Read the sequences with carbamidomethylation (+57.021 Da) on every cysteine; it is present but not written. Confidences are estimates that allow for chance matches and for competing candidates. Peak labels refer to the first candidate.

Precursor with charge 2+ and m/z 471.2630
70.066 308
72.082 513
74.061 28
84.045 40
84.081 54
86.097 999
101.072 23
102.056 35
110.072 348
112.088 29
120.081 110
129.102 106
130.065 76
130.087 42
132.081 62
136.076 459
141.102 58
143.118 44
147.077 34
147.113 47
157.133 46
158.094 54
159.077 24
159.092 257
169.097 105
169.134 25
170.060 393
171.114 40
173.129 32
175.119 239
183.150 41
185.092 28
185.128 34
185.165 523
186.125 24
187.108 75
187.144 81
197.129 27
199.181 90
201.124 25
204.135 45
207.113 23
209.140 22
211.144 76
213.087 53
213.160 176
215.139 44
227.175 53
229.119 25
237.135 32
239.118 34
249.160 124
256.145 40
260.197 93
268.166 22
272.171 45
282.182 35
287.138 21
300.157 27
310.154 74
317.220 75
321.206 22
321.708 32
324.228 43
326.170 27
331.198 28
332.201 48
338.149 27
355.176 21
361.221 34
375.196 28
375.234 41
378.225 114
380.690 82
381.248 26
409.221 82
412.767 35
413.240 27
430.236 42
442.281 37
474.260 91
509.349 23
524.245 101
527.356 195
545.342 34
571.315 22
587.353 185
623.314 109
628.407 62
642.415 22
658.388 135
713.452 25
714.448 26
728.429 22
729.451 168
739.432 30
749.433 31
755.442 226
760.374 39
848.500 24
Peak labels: y(1) +R 175.12; y(3) +AE 375.20; y(4) +V 474.26; y(5) +I 587.35; y(6) +A 658.39; y(7) +P 755.44; y(7)^2 378.23; b(3) +WPA 355.18; y(1)-17 158.09; y(2)-17 287.14; y(4)-17^2 229.12; a(2) 256.15; int(PAI) 282.18; int(VAE) 300.16; int(PAIV) 381.25; int(IVAE) 413.24; imm(P) 70.07; imm(V) 72.08; imm(E-18) 84.05; imm(L/I) 86.10; imm(E) 102.06; imm(R-17) 112.09; imm(W) 159.09
Best hit: WPAIVAER
Est. probability: 99%
Close rivals: -
Error: -1.7 ppm
Matched intensity: 38%
Bonds covered: 6 of 7
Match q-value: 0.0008
Species: Frankia alni
Order taken from the database: A6-E7
Likely also present: VLTTPLLGK [z=2] - y(1) 147.11; y(2) 204.14; b(2) 213.16; y(3) 317.22; y(5) 527.36; y(6) 628.41; y(7) 729.45

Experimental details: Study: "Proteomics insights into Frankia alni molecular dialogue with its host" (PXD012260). Sample: Frankia alni ACN14a. Sample details: strain: ACN14a. Protease for the digest: trypsin. Spectra from Q Exactive.